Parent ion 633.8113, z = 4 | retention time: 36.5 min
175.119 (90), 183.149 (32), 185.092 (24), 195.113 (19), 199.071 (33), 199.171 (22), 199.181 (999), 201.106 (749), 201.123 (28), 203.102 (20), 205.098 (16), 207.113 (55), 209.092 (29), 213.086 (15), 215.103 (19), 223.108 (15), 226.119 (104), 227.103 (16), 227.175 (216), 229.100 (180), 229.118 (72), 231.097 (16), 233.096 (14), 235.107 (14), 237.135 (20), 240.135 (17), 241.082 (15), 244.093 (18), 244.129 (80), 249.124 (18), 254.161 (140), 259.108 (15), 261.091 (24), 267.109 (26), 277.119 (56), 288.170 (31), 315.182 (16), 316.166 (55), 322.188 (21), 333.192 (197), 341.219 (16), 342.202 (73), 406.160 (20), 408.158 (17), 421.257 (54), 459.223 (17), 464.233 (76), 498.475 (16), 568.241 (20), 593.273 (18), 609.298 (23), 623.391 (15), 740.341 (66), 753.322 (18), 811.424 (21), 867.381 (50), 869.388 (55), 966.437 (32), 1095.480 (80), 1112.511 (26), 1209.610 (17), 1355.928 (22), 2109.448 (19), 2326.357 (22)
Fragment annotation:
- 199.181: a2
- 201.106: PM-CO internal
- 227.175: b2
- 333.192: y2
- 229.100: PM internal
- 254.161: PR internal
- 244.129: DK internal
- 1095.480: y8-NH3
- 464.233: y3
- 229.118: EV internal
- 740.341: y5
- 277.119: EF internal
- 869.388: y6
- 316.166: y2-NH3
- 209.092: PE-H2O internal
- 201.123: EV-CO internal
- 1112.511: y8
- 261.091: EM internal
- 609.298: PRPEE internal
- 406.160: EFE internal
- 215.103: VD internal
- 593.273: y4
- 249.124: EF-CO internal
- 408.158: FEM internal
- 315.182: y2-H2O
- 227.103: PE internal
- 259.108: EF-H2O internal
- 233.096: EM-CO internal
Peptide: LLPMPRPEEEEVDKEFEMWK (90%)
Elemental formula: C114H174N26O35S2
Error: +3.3 ppm
Share of listed intensity explained: 76%
Neutral mass: 2531.216 Da

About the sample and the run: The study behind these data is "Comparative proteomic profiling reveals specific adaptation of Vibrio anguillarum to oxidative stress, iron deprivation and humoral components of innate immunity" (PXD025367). Proteins were digested with trypsin. Precursors were fragmented using HCD; instrument: Q Exactive.